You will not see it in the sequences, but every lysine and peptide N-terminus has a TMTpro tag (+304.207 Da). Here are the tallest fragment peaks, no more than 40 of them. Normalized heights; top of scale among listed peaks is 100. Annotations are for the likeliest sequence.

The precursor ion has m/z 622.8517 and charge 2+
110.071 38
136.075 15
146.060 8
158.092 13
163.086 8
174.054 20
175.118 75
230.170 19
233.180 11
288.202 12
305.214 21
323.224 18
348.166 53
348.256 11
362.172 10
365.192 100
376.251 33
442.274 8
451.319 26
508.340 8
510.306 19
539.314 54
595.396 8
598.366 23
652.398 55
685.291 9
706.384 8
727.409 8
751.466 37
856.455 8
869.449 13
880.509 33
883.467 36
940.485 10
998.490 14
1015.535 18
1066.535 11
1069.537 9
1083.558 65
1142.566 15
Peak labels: 175.118 y1 | 365.192 y2 | 706.384 y5 | 869.449 y6 | 376.251 b1 | 539.314 b2 | 652.398 b3 | 751.466 b4 | 880.509 b5 | 158.092 y1-NH3 | 348.166 y2-NH3 | 348.256 a1 | 136.075 imm(Y) | 305.214 cleaved tag
Leading candidate: AYIVEW[+3.9949]R 0.90
Modified residues: oxidation to kynurenine on W6 | Chemical formula: C52[13C]7H90N12[15N]2O15 | Calculated mass: 1243.6886 Da | Share of listed intensity explained: 54% | Backbone bonds with an ion: 6 of 6 | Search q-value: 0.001 | Source protein: Cullin-5 (Cul5, Q9D5V5) | Precursor neutral mass: 1243.689 Da

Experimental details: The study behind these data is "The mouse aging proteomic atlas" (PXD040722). The sample material stems from Mus musculus. The sample: strain: C57BL/6J; genotype: wild type; mixed in run: ages 6, 15, 24 and 30 months. The enzyme used for digestion was trypsin. The instrument used was Orbitrap Fusion Lumos.